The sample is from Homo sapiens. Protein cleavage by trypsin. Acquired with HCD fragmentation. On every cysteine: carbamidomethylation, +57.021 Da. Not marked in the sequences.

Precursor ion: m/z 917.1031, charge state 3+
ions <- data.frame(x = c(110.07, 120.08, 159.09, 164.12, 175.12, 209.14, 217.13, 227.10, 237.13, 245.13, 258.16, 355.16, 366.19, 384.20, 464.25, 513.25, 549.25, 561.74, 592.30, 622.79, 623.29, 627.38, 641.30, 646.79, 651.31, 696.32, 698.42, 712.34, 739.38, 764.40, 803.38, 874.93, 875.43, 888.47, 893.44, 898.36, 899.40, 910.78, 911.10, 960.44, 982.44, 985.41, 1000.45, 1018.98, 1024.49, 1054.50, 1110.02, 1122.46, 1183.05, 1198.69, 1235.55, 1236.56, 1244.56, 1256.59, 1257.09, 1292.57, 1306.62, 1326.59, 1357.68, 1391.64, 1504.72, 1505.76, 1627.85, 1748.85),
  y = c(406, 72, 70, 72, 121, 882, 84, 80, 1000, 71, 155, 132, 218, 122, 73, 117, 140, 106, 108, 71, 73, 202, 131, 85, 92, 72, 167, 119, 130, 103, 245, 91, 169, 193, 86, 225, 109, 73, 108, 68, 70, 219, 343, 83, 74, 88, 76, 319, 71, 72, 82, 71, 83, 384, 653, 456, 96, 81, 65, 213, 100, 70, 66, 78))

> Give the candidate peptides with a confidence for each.
HVFEQASSNPFLVGLHSCFQTTSR
Match probability: 0.90

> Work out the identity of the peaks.
175.12 = y1 +R; 464.25 = y4 +TTS; 592.30 = y5 +Q; 739.38 = y6 +F; 899.40 = y7 +C; 1236.56 = y10 +LHS; 1505.76 = y13 +LVG; 875.43 = y15^2 +PF; 1257.09 = y22^2; 1306.62 = y23^2 +V; 237.13 = b2 +HV; 384.20 = b3 +F; 513.25 = b4 +E; 641.30 = b5 +Q; 712.34 = b6 +A; 1000.45 = b9 +SSN; 549.25 = b10^2 +P; 1244.56 = b11 +F; 622.79 = b11^2; 245.13 = y2-NH3; 1110.02 = y20-H2O^2; 366.19 = b3-H2O; 623.29 = b5-H2O; 982.44 = b9-H2O; 209.14 = a2; 911.10 = parent-H2O^3; 627.38 = internal PFLVGL; 110.07 = H immonium; 120.08 = F immonium